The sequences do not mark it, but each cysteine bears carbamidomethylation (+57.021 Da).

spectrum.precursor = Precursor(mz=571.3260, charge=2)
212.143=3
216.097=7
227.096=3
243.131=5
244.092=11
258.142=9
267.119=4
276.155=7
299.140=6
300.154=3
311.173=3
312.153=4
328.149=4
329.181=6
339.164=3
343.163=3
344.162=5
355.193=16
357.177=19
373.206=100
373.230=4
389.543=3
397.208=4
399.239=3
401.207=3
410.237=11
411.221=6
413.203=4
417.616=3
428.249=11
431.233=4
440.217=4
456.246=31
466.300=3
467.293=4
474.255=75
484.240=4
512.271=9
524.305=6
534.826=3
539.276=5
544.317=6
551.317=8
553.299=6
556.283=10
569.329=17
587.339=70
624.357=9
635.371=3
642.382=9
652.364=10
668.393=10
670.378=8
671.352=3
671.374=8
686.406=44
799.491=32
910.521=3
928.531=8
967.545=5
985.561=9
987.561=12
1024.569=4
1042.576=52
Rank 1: VGGELVLTPEK (near certain)
Mods: none
Molecular formula: C51H88N12O17
Error: -1.4 ppm
Bond coverage: 9 of 10
From protein: Uncharacterized LOC115179321 (LOC115179321, A0A674BEB9)
Observed mass: 1140.637 Da
Order not shown by the fragments: E10-K11
Fragment annotation: 276.155 y2, 373.206 y3, 474.255 y4, 587.339 y5, 686.406 y6, 799.491 y7, 928.531 y8, 985.561 y9, 1042.576 y10, 343.163 b4, 456.246 b5, 668.393 b7, 258.142 y2-H2O, 355.193 y3-H2O, 569.329 y5-H2O, 910.521 y8-H2O, 967.545 y9-H2O, 1024.569 y10-H2O, 428.249 a5, 244.092 internal-GGE, 300.154 internal-GEL, 328.149 internal-TPE, 357.177 internal-GGEL

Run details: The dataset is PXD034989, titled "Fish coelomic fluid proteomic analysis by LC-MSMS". Digested with trypsin. The measurements were made on timsTOF Pro.